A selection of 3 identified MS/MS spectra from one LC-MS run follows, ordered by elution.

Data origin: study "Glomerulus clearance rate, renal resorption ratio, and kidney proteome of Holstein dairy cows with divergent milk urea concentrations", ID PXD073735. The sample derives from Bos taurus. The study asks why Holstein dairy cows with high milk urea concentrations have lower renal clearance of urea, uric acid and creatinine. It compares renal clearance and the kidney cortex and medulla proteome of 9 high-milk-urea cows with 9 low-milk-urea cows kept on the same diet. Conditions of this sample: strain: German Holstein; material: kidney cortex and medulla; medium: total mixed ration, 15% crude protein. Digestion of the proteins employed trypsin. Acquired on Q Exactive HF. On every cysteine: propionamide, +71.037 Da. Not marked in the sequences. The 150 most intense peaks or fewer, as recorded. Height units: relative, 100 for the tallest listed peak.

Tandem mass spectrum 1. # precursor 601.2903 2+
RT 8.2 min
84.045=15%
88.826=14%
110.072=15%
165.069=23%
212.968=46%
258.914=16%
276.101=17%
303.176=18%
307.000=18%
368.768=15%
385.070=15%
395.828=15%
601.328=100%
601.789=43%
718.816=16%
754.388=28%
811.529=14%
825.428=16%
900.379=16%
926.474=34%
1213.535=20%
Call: M[+15.9949]QTAGVTGHQR
Conf.: fairly confident
Cleavages seen: 4 of 10
Fragment annotation: 84.045 imm. Q-NH3 | 110.072 imm. H | 276.101 b(2) | 303.176 y(2) | 754.388 y(7) | 825.428 y(8) | 926.474 y(9)

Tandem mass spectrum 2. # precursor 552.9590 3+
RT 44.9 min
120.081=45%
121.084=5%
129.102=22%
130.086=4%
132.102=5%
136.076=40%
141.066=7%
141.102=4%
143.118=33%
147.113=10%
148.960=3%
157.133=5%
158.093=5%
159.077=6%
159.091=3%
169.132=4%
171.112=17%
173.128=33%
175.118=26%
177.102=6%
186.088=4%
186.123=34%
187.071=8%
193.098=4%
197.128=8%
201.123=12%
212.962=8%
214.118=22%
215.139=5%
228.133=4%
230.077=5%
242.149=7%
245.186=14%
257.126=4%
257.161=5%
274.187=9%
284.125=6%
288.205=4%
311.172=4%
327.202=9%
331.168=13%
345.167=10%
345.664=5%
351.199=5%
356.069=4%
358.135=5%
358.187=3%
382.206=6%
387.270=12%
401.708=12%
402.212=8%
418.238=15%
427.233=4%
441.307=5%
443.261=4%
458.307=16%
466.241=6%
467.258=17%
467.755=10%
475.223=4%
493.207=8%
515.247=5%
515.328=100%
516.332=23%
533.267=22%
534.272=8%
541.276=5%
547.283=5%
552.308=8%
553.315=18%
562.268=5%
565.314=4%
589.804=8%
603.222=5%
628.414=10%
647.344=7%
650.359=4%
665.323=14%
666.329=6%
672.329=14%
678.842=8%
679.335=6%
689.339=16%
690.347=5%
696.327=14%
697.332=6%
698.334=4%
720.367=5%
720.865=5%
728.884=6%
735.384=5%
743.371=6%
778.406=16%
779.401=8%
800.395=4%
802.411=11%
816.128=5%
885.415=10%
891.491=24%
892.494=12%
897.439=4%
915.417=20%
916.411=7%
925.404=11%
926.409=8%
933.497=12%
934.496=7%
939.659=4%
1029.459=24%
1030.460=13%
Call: SLDRAEAGDNLGALVR
Conf.: confident
Cleavages seen: 11 of 15
Fragment annotation: 158.093 y(1)-NH3 | 173.128 a(2) | 175.118 y(1) | 201.123 b(2) | 242.149 internal LGA | 257.161 y(2)-NH3 | 274.187 y(2) | 358.135 internal AGDN | 387.270 y(3) | 458.307 y(4) | 515.328 y(5) | 516.332 y(5) isotope | 547.283 precursor-NH3^3+ | 628.414 y(6) | 672.329 b(6) | 720.367 y(14)-NH3^2+ | 720.865 y(14)-NH3^2+ isotope | 728.884 y(14)^2+ | 743.371 b(7) | 800.395 b(8) | 915.417 b(9) | 1029.459 b(10) | 1030.460 b(10) isotope
Looks chimeric with: VAGAGAVGFGGDYDGVSR (3+, m/z 552.27): 171.112 b(2) | 228.133 b(3) | 418.238 y(4) | 427.233 b(6) | 533.267 y(5) | 696.327 y(6) | 925.404 y(9)

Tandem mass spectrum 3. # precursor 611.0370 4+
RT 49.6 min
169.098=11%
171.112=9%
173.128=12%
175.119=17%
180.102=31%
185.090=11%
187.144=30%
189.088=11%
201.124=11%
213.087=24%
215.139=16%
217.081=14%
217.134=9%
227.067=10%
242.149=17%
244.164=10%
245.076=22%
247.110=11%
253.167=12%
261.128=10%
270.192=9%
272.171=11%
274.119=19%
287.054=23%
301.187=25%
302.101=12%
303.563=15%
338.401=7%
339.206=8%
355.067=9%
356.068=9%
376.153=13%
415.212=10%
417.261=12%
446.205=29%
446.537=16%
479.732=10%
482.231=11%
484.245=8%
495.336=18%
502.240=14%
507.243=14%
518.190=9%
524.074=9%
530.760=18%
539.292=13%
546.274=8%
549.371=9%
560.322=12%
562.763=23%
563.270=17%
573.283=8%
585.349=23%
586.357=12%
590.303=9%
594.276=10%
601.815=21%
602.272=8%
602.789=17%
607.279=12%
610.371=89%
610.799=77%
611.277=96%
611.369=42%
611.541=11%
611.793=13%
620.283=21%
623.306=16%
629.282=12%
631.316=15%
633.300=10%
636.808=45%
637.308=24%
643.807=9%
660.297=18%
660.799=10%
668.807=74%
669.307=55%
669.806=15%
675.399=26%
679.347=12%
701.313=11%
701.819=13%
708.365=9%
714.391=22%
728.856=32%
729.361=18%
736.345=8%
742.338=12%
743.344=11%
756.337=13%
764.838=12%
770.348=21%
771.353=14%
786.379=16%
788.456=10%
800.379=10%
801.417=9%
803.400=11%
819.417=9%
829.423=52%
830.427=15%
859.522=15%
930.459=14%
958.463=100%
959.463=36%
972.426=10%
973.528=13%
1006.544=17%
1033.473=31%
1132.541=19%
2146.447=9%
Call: LRFPAEDEFPDLSGHNNHM[+15.9949]AK
Conf.: confident
Cleavages seen: 10 of 20
Fragment annotation: 201.124 y(2)-NH3 | 253.167 b(2)-NH3 | 270.192 b(2) | 301.187 y(3)-CH4SO | 415.212 b(7)^2+ | 417.261 b(3) | 446.205 y(12)^3+ | 446.537 y(12)^3+ isotope | 479.732 b(8)^2+ | 502.240 y(4) | 562.763 y(10)^2+ | 585.349 b(5) | 586.357 b(5) isotope | 607.279 internal PDLSGH | 620.283 y(11)^2+ | 636.808 y(12)-CH4SO^2+ | 637.308 y(12)-CH4SO^2+ isotope | 660.297 y(12)-NH3^2+ | 660.799 y(12)-NH3^2+ isotope | 668.807 y(12)^2+ | 669.307 y(12)^2+ isotope | 669.806 y(12)^2+ 2nd isotope | 714.391 b(6) | 742.338 y(13)^2+ | 829.423 b(7) | 830.427 b(7) isotope | 930.459 a(8) | 958.463 b(8) | 959.463 b(8) isotope